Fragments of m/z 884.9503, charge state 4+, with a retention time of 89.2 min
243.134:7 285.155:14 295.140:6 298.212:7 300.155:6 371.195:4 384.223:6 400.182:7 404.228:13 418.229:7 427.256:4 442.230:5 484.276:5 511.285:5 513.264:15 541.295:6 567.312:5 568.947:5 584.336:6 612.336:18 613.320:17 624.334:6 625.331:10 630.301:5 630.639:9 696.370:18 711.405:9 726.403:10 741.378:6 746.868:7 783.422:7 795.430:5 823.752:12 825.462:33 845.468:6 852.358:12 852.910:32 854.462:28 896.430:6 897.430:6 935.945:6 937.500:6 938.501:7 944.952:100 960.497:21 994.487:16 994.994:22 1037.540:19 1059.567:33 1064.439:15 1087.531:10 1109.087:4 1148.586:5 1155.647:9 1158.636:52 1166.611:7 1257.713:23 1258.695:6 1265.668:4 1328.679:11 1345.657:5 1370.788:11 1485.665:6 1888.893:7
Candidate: AILEGELGAPAGSVVNAVPSPDFGGGHPDPNPIWAK
Chance of being right: 99%
Modified residues: none
Calculated mass: 3535.7736 Da
Mass error: -0.4 ppm
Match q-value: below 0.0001
Source protein: phosphoglucomutase (alpha-D-glucose-1,6-bisphosphate-dependent) (Pden_4423, A1BAE3)
Residues: 223-258
Species: Paracoccus denitrificans
Order taken from the database: A1-L3, P10-S13, V15-A17, P21-D22, G24-H27, P28-D29, P30-I33, W34-K36
Fragment matches:
y3: 404.228
y7: 825.462
y9: 1037.540
y13: 1345.657
y14 2+: 746.868
y16 2+: 852.910
y16 3+: 568.947
y17 2+: 896.430
y18: 1888.893
y18 2+: 944.952
y18 3+: 630.301
y19 2+: 994.487
b3: 298.212
b4: 427.256
b5: 484.276
b6: 613.320
b7: 726.403
b8: 783.422
b9: 854.462
b13: 1166.611
b14: 1265.668
y18-H2O 2+: 935.945
b13-H2O: 1148.586
internal LE: 243.134
internal VNA: 285.155
internal LEG: 300.155
internal ELGA: 371.195
internal VVNA: 384.223
internal PAGSVV: 511.285
y18 3+ iso1: 630.639
y19 2+ iso1: 994.994
Likely co-fragmented peptide: AAAGELVVVDSLNIAEAK, charge 2, m/z 885.48; its peaks: b5 400.182, y4 418.229, b6 513.264, b7 612.336, b8 711.405, y8 845.468, y9 960.497, y10 1059.567, y11 1158.636, y13 1370.788

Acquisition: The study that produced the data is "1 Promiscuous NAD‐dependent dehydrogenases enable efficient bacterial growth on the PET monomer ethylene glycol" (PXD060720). Species sampled: Paracoccus denitrificans SD1. Experimental condition: material: cells. The enzyme used for digestion was trypsin. The spectra come from Orbitrap Exploris 480, and fragmentation was by HCD.